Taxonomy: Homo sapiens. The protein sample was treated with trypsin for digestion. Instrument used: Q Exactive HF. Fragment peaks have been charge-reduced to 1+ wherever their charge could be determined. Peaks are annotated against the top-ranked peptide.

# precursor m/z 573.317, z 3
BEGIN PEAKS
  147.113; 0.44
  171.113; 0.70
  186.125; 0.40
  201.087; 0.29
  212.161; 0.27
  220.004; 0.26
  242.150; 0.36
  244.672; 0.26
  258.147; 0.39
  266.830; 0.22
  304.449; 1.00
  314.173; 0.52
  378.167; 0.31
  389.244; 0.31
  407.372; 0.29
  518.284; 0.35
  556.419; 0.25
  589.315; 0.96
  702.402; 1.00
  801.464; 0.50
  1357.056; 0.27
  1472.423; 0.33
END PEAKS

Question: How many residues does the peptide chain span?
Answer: A total of 16 residues.

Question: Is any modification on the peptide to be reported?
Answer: No modification to report.

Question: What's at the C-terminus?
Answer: That is lysine (K).

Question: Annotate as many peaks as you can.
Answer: 147.113 y1 +K | 389.244 y3 +LE | 518.284 y4 +E | 589.315 y5 +A | 702.402 y6 +L | 801.464 y7 +V | 171.113 b2 +VA | 242.150 b3 +A | 258.147 y2-H2O | 201.087 internal EA | 314.173 internal LAE | 378.167 internal TFE

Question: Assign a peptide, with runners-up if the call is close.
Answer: VAALTFEANVLAELEK (firm)